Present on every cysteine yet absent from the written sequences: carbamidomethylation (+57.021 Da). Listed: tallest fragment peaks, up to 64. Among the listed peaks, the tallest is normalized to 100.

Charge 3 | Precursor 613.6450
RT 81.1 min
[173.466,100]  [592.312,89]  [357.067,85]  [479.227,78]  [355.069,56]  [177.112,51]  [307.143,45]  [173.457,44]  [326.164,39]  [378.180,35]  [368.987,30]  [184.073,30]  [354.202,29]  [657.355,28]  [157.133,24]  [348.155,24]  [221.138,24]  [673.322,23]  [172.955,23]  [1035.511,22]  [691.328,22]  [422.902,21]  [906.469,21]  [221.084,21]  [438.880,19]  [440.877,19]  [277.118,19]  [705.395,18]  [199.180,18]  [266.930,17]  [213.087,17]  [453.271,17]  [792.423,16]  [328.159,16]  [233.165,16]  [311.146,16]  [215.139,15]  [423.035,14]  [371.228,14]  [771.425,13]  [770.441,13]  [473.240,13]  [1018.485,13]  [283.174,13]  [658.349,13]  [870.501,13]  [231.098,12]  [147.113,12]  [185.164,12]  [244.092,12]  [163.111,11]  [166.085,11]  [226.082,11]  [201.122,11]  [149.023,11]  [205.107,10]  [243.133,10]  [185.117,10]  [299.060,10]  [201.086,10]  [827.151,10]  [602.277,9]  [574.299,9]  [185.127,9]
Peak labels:
- y1, 147.113
- b2-H2O, 213.087
- b2, 231.098
- y2, 307.143
- int. FEA, 348.155
- y3, 378.180
- b4-H2O, 473.240
- y4, 479.227
- y5-H2O, 574.299
- y5, 592.312
- b5-H2O, 602.277
- b6-H2O, 673.322
- b6, 691.328
- y6, 705.395
- y7, 792.423
- y8, 906.469
- y9-NH3, 1018.485
- y9, 1035.511
Proposed peptides:
* ETLFEAIENSLLTACK (confidence 99%)
Calculated mass: 1837.9132 Da
Error: +0.0 ppm
Share of listed intensity explained: 32%
Measured neutral mass: 1837.913 Da

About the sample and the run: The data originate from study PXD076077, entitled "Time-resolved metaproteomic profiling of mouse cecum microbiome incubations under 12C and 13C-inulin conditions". Proteins were subjected to digestion with trypsin. The instrument was Orbitrap Fusion, and the fragmentation method was HCD.